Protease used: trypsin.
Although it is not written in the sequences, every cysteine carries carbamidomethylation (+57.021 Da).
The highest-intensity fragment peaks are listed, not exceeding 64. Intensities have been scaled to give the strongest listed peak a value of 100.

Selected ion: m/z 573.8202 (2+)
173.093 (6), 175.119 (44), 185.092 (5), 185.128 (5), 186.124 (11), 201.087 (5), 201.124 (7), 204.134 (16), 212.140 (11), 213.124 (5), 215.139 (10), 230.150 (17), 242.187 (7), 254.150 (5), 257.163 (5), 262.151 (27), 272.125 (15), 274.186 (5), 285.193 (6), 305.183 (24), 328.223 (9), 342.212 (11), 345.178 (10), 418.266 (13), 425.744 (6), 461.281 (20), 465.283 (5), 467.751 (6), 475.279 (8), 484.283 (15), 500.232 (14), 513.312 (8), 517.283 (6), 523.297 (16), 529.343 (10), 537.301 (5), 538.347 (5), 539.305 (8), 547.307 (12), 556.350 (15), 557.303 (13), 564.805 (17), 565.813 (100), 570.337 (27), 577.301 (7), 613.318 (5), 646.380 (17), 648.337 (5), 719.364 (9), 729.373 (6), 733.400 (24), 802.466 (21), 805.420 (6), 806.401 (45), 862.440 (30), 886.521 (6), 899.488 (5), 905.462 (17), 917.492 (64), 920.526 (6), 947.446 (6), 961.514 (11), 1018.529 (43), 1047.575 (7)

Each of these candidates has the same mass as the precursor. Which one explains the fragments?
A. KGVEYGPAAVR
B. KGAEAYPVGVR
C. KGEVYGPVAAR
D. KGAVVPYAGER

(A)
b and y ions that find a matching peak: 12 for A, 6 for B, 9 for C and 5 for D.

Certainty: high, 90%
Interpreted peaks: 175.119 is y(1) | 186.124 is b(2) | 257.163 is y(5)++ | 274.186 is y(2) | 285.193 is b(3) | 513.312 is y(5) | 564.805 is parent-H2O++ | 570.337 is y(6) | 577.301 is b(5) | 733.400 is y(7) | 862.440 is y(8) | 961.514 is y(9) | 1018.529 is y(10)
Likely also present: TKDGVVEITGK/2 at m/z 573.82, with 204.134 is y(2) | 230.150 is b(2) | 305.183 is y(3) | 345.178 is b(3) | 418.266 is y(4) | 547.307 is y(5) | 646.380 is y(6) | 802.466 is y(8) | 917.492 is y(9)